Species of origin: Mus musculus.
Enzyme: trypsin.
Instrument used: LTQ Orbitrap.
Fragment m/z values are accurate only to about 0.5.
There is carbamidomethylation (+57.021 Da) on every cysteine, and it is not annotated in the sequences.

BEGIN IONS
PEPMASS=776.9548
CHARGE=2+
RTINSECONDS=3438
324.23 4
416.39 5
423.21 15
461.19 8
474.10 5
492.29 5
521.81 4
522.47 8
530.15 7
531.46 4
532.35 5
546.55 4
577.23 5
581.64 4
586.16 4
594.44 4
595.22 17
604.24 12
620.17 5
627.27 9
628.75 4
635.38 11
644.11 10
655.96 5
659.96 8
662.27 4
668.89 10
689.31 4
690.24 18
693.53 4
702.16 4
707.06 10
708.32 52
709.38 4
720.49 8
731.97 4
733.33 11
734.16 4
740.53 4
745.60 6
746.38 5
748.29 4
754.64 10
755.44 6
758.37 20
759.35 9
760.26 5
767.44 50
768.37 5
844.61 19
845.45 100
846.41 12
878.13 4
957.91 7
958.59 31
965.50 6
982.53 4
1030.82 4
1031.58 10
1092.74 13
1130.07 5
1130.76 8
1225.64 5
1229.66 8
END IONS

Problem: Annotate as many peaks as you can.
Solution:
324.23,y3+
423.21,y4+
461.19,b4+
522.47,y5+
577.23,b5-H2O+
595.22,b5+
604.24,y11++
635.38,y6+
644.11,b12++
668.89,y12++
690.24,b6-H2O+
708.32,b6+
709.38,b6+ isotope
733.33,y13++
845.45,y8+
846.41,y8+ isotope
958.59,y9+
1031.58,b9+
1092.74,y10+
1229.66,b11+

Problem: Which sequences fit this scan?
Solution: SEEDK[Label:13C(6)]IPLLVVGNK[Label:13C(6)], high, 99%

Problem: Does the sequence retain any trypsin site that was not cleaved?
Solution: There are none.

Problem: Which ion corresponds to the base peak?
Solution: That peak, m/z 845.45, is y8+: the last 8 residues (PLLVVGNK), charge 1+.